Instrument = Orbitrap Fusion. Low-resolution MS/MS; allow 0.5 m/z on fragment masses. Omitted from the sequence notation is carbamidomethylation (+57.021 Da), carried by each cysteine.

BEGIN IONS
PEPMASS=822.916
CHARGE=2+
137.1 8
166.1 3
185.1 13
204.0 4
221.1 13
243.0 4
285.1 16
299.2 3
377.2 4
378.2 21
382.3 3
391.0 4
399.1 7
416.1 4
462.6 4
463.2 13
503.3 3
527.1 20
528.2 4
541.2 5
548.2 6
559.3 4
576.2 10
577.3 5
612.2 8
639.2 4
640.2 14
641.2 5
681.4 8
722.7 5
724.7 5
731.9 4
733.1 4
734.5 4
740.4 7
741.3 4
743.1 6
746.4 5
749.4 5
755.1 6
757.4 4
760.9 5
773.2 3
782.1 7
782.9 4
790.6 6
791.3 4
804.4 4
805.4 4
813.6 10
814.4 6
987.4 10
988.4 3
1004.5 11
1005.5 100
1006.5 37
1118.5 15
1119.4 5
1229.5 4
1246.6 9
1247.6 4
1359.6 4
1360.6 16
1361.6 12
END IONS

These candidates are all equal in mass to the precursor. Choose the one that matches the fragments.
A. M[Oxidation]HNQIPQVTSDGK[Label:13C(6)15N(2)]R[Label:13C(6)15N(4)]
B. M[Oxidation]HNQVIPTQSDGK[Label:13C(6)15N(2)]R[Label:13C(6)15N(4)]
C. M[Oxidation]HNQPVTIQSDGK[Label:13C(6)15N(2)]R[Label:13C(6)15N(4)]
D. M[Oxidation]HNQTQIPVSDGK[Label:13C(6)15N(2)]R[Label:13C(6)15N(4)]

Pick A, M[Oxidation]HNQIPQVTSDGK[Label:13C(6)15N(2)]R[Label:13C(6)15N(4)]. Tally of matched b and y ions: 15 for A, 10 for B, 10 for C and 10 for D.

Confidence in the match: 0.99
Ion assignments: 185.1 y1 | 285.1 b2 | 378.2 y3 | 399.1 b3 | 503.3 y9++ | 527.1 b4 | 528.2 b4 isotope | 612.2 a5 | 640.2 b5 | 641.2 b5 isotope | 681.4 y6 | 749.4 y13++ | 813.6 p-H2O++ | 987.4 y9-H2O | 1005.5 y9 | 1006.5 y9 isotope | 1118.5 y10 | 1119.4 y10 isotope | 1246.6 y11 | 1247.6 y11 isotope | 1360.6 y12 | 1361.6 y12 isotope